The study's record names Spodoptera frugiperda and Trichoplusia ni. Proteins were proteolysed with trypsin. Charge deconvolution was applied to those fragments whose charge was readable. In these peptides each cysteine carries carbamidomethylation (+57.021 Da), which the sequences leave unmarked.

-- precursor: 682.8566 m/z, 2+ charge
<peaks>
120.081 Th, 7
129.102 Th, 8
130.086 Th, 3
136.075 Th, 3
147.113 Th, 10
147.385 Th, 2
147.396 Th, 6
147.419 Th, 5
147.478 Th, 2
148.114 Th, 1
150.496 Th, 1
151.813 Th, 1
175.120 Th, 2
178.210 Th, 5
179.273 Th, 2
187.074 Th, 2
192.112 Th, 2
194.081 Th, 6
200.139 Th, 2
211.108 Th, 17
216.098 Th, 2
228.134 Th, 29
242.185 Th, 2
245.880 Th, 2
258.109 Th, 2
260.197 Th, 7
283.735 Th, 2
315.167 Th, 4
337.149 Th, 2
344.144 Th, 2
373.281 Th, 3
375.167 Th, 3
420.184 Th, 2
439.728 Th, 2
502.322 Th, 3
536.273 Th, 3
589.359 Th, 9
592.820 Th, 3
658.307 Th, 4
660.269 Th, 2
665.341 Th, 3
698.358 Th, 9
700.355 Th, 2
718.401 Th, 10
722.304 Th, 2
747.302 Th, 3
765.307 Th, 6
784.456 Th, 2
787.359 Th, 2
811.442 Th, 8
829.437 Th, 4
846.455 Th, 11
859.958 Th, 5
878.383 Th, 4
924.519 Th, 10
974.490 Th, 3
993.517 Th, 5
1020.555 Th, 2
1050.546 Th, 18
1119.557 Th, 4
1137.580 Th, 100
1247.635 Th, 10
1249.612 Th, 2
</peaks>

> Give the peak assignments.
[(147.113, "y1"), (260.197, "y2"), (373.281, "y3"), (502.322, "y4"), (589.359, "y5"), (718.401, "y6"), (846.455, "y7"), (993.517, "y8"), (1050.546, "y9"), (1137.580, "y10"), (228.134, "b2"), (315.167, "b3"), (129.102, "y1-H2O"), (130.086, "y1-NH3"), (242.185, "y2-H2O"), (829.437, "y7-NH3"), (1119.557, "y10-H2O"), (1247.635, "y11-H2O"), (211.108, "b2-NH3"), (200.139, "a2"), (216.098, "int(QS)"), (258.109, "int(QE)"), (120.081, "imm F")]

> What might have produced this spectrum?
VQSGFQESEILK
P(correct): 99%

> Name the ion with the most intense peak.
The peak at m/z 1137.580 belongs to y10, i.e. the last 10 residues (SGFQESEILK), charge 1+.

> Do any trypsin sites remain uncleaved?
There are none.